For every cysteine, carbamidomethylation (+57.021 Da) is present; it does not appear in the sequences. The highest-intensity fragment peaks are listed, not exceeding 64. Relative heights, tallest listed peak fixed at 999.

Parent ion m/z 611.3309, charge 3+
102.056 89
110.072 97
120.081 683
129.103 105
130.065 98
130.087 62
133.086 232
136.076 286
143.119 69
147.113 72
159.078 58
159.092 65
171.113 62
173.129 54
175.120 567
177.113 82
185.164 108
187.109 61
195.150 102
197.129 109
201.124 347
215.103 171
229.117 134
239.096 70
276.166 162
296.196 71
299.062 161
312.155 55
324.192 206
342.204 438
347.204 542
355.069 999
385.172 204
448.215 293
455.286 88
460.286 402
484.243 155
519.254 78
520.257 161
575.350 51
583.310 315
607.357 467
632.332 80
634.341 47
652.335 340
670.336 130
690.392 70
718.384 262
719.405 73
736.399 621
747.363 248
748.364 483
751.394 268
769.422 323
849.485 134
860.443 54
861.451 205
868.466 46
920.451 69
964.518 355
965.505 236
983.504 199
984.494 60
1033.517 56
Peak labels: [(175.120, "y1 +R"), (276.166, "y2 +T"), (347.204, "y3 +A"), (460.286, "y4 +I"), (607.357, "y5 +F"), (736.399, "y6 +T(+27.99)"), (849.485, "y7 +L"), (964.518, "y8 +D"), (197.129, "b2 +VP"), (484.243, "b5 +TAD"), (583.310, "b6 +V"), (670.336, "b7 +S"), (769.422, "b8 +V"), (868.466, "b9 +V"), (983.504, "b10 +D"), (718.384, "y6-H2O"), (652.335, "b7-H2O"), (751.394, "b8-H2O"), (965.505, "b10-H2O"), (187.109, "internal VS"), (201.124, "internal DL-CO"), (215.103, "internal DV"), (229.117, "internal DL"), (385.172, "internal PTAD"), (120.081, "imm(F)")]
Ranking:
1. VPTADVSVVDLT(+27.99)FIATR [fairly confident]
Modifications: formylation on T12
Formula: C82H134N20O27
Theoretical neutral mass: 1830.9727 Da
Share of listed intensity explained: 56%
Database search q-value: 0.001
Neutral mass: 1830.971 Da

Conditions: This sample is of Trypanosoma brucei origin. Experimental condition: material: cells; time: bloodstream form. Digestion of the proteins employed trypsin. Instrument | Q Exactive. Multiply charged fragments may be listed at their singly charged m/z, since the data were charge-deconvoluted.